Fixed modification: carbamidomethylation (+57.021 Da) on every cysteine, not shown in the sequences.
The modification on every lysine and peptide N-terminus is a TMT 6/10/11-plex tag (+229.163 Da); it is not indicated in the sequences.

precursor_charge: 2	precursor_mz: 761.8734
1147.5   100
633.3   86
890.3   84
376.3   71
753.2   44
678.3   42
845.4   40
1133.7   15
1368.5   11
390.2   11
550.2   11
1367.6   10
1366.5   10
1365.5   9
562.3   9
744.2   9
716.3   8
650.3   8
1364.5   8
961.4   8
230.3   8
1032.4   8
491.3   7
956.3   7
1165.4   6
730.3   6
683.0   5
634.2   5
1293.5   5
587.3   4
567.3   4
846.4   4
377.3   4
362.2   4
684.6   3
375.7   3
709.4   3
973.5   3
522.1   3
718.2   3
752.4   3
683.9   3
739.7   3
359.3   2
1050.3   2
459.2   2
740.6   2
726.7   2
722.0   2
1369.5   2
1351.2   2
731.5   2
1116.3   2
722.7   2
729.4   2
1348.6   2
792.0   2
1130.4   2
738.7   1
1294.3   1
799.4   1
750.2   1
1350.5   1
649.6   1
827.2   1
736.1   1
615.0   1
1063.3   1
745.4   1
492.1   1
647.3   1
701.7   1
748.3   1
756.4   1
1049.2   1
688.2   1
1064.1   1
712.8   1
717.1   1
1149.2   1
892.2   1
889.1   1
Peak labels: 376.3 y1 +K; 491.3 y2 +D; 562.3 y3 +A; 633.3 y4 +A; 845.4 y6 +PD; 973.5 y7 +Q; 1133.7 y8 +C; 567.3 y8++; 390.2 b1 +C; 550.2 b2 +C; 678.3 b3 +Q; 890.3 b5 +PD; 961.4 b6 +A; 1032.4 b7 +A; 1147.5 b8 +D; 359.3 y1-NH3; 730.3 y5-H2O; 362.2 a1; 522.1 a2; 650.3 a3; 753.2 precursor-H2O++; 377.3 y1 M+1; 492.1 y2 M+1; 634.2 y4 M+1; 731.5 y5-H2O M+1; 846.4 y6 M+1
Interpretation: CCQPDAADK (99%)
Modified residues: only the fixed ones; Molecular formula: C56[13C]8H105N15[15N]2O21S2; Calculated monoisotopic mass: 1521.7321 Da; Precursor mass error: +0.1 ppm; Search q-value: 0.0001; Protein match: Reticulon-4 receptor (Rtn4r, Q99PI8); Organism: Mus musculus; Observed mass: 1521.732 Da; Order not fixed by the main ion series: P4-D5

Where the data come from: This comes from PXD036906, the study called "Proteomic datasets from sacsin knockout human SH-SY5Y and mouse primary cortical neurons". In terms of species, the sample is from Mus musculus. Digestion was done with trypsin. Fragmentation = CID. Fragment masses are of low resolution, good to about 0.5 m/z.